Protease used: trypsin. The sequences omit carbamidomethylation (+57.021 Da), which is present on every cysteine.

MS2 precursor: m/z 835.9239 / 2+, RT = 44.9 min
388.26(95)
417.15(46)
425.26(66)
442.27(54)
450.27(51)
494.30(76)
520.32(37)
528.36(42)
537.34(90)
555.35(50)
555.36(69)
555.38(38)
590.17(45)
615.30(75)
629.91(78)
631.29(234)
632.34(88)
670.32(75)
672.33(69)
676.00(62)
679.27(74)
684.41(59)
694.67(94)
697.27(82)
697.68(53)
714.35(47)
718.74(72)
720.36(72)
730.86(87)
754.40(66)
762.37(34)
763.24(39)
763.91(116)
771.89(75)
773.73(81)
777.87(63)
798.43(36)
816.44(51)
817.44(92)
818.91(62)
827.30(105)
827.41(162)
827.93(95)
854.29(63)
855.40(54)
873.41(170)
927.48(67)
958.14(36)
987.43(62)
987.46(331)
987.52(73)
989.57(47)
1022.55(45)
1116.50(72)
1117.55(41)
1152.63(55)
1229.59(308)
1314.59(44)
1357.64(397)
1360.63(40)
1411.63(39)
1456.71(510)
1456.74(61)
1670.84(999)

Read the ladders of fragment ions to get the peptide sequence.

With a charge of 2+, the precursor at m/z 835.9239 amounts to 1669.833 Da as a neutral molecule.

y ions in order from the C-terminus, measured from water plus a proton (19.018):
y(n) 388.26: +369.24 = residues left unassigned
y(n) 631.29: +243.03 = Y(+79.97)
y(n) 873.41: +242.12 = a gap that may be E + L/I, or K + N, or N + Q (this step gives no order)
y(n) 987.46: +114.05 = N
y(n) 1116.50: +129.04 = E
y(n) 1229.59: +113.09 = L/I
y(n) 1357.64: +128.05 = Q
y(n) 1456.71: +99.07 = V
Interval from the last y ion to the full peptide (MH+): 214.13 = a gap that may be L/I + T (this step gives no order)

Series: b; read from: N-terminus; start: a proton (1.007):
b(n) 442.27: +441.26 = residues left unassigned
b(n) 555.35: +113.08 = L/I
b(n) 684.41: +129.06 = E
b(n) 927.48: +243.07 = a gap that may be D + Q, or E + N (this step gives no order)
b(n) 1411.63: +484.15 = residues left unassigned
From the last b ion to the whole peptide (MH+, less water): 241.20 = residues left unassigned

From b 927.48, y 873.41 and the neutral mass: 129.04 = E
From b 927.48, y 631.29 and the neutral mass: 113.08 = L/I
From b 1411.63, y 388.26 and the neutral mass: 128.04 = Q

Putting the steps together: [214.13 Da]VQLENELY(+79.97)Q[241.20 Da]. This is not a full sequence. L = Leu or Ile.

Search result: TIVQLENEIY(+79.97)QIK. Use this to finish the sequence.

- TI: calculated 214.132, observed 214.13
- IK: calculated 241.179, observed 241.20
Its calculated mass is 1669.833 Da, and the precursor gives 1669.833.

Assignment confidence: confident
Labelled peaks:
mz,ion
388.26,y3
442.27,b4
537.34,b5-H2O
555.35,b5
615.30,y9^2+
631.29,y4
670.32,y10-H2O^2+
684.41,b6
798.43,b7
827.41,precursor-NH3^2+
855.40,y6-H2O
873.41,y6
927.48,b8
987.46,y7
1022.55,b9-H2O
1116.50,y8
1229.59,y9
1357.64,y10
1411.63,b11
1456.71,y11
1670.84,precursor